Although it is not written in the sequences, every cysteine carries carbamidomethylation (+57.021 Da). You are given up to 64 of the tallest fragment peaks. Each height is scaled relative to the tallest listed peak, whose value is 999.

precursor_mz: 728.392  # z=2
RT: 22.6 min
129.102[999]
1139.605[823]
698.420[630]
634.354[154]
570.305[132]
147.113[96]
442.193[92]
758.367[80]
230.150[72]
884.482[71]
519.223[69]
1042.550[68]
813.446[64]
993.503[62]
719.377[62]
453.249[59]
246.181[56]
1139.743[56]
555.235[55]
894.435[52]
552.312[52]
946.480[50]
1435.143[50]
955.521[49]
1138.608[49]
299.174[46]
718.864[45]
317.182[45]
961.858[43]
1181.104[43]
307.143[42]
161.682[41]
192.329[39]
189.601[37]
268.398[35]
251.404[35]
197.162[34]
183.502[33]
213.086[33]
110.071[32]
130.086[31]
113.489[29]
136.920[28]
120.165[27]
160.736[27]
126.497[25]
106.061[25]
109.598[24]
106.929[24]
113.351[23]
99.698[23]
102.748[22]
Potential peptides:
#1 STKPSAAN(deam)PQGGIVK 99%
PTMs: deamidation on N8
Formula: C62H106N18O22
Intensity explained: 75%
Cleavages seen: 9 of 14
From protein: Large ribosomal subunit protein uL24 (rplX, A0A0S3UJ97)
Position in protein: 54-68
Measured neutral mass: 1454.769 Da
Ions assigned: y1 at 147.113 | y2 at 246.181 | y7 at 698.420 | y8 at 813.446 | y9 at 884.482 | y10 at 955.521 | y11 at 1042.550 | y12 at 1139.605 | y12^2 at 570.305 | y13^2 at 634.354 | b3 at 317.182 | b8 at 758.367 | y1-18 at 129.102 | y1-17 at 130.086 | b3-18 at 299.174 | internal N(deam)P at 213.086 | internal TK at 230.150 | internal PSAAN(deam) at 442.193 | internal PQGGI at 453.249 | internal PQGGIV at 552.312

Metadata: Organism: Prevotella intermedia ATCC 25611 = DSM 20706. Sample conditions: strain: ATCC 25611. Proteins were subjected to digestion with trypsin. Note that the instrument was Orbitrap Fusion Lumos.